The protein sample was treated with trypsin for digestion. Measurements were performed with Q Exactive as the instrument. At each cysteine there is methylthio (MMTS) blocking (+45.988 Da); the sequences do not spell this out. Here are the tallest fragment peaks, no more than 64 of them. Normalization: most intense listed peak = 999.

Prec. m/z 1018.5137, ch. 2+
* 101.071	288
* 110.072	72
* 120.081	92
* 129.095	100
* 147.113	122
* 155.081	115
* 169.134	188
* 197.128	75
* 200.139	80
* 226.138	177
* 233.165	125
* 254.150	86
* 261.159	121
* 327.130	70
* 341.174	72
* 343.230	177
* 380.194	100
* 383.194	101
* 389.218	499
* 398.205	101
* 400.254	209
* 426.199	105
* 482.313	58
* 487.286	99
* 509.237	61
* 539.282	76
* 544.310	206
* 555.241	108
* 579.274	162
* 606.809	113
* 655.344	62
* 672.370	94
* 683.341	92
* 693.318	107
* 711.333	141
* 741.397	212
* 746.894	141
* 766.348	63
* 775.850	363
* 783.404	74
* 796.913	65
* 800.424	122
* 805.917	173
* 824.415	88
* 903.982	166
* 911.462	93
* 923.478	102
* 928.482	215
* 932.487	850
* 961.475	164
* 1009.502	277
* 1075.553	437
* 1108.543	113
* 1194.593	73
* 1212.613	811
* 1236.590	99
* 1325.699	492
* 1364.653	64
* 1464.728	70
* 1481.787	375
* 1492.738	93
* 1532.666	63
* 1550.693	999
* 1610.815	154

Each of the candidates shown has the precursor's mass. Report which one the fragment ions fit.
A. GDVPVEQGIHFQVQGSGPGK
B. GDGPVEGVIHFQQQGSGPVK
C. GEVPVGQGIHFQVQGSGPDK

It's B: GDGPVEGVIHFQQQGSGPVK.

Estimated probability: 0.99
Ion assignments:
101.071 → Q immonium
110.072 → H immonium
120.081 → F immonium
147.113 → y1
155.081 → internal GP
169.134 → internal PV-28
197.128 → internal PV
254.150 → internal GPV
327.130 → b4
343.230 → y3
383.194 → internal GPVE
398.205 → a5
400.254 → y4
426.199 → b5
487.286 → y5
544.310 → y6
555.241 → b6
606.809 → y11^2+
655.344 → y7-17
672.370 → y7
683.341 → a8
693.318 → b8-18
711.333 → b8
741.397 → y14^2+
783.404 → y8-17
796.913 → y15-18^2+
800.424 → y8
805.917 → y15^2+
824.415 → b9
903.982 → y17^2+
911.462 → y9-17
923.478 → y18-18^2+
928.482 → y9
932.487 → y18^2+
961.475 → b10
1009.502 → prec-18^2+
1075.553 → y10
1108.543 → b11
1194.593 → y11-18
1212.613 → y11
1236.590 → b12
1325.699 → y12
1364.653 → b13
1464.728 → a14
1481.787 → y14
1492.738 → b14
1610.815 → y15